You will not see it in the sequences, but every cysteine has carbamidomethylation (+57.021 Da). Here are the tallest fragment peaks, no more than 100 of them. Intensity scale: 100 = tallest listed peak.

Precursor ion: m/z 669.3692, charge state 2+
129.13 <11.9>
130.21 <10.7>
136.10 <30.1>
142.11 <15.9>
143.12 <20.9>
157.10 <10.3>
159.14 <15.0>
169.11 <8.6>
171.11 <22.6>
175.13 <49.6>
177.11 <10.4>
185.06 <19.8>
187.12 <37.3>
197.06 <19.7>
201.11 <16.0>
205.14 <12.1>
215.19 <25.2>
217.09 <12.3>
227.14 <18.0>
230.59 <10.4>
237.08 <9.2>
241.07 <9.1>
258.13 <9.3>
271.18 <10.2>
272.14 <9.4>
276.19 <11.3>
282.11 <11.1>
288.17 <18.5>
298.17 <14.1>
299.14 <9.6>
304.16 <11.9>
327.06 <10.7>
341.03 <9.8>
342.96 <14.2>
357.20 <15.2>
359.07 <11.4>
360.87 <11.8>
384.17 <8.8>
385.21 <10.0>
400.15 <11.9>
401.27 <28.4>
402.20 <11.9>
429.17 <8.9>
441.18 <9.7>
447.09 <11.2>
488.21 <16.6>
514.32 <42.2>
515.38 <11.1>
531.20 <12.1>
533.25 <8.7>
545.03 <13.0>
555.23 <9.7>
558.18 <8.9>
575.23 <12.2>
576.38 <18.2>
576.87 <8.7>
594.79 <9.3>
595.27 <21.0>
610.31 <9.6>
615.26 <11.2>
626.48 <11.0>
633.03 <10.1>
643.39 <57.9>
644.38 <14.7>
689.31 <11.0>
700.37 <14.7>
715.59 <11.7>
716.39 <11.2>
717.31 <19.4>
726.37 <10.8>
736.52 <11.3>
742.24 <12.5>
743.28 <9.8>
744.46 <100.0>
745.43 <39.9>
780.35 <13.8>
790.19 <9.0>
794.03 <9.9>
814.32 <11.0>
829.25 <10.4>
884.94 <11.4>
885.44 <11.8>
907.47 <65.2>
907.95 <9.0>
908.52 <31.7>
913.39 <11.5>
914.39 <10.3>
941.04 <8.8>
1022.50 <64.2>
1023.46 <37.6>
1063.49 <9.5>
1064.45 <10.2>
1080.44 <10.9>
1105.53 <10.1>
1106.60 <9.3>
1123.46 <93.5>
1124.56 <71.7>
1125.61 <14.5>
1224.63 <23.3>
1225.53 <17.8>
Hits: {"LTTDYTEILLR": "almost certain, 99%"}
Chemical formula: C60H100N14O20
Calculated monoisotopic mass: 1336.7238 Da
Precursor error: +0.0 ppm
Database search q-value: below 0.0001
Peak identities: y(1) 175.13, y(3) 401.27, y(4) 514.32, y(5) 643.39, y(6) 744.46, y(7) 907.47, y(8) 1022.50, y(9) 1123.46, y(10) 1224.63, b(2) 215.19, y(1)-H2O 157.10, y(2)-NH3 271.18, y(9)-H2O 1105.53, b(2)-H2O 197.06, b(3)-H2O 298.17, a(2) 187.12, y(2) or a(3) 288.17, imm(Y) 136.10, y(4) isotope 515.38, y(5) isotope 644.38, y(6) isotope 745.43, y(8) isotope 1023.46, y(9) isotope 1124.56, y(10) isotope 1225.53

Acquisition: Sample: Trichodesmium erythraeum IMS101. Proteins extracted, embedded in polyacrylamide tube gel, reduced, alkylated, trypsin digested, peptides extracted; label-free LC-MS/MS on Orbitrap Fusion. Recorded for this sample: strain: IMS101. Digestion of the proteins employed trypsin. Tandem mass spectra were obtained on Orbitrap Fusion. Fragments were measured at unit resolution, so match them within 0.5 m/z.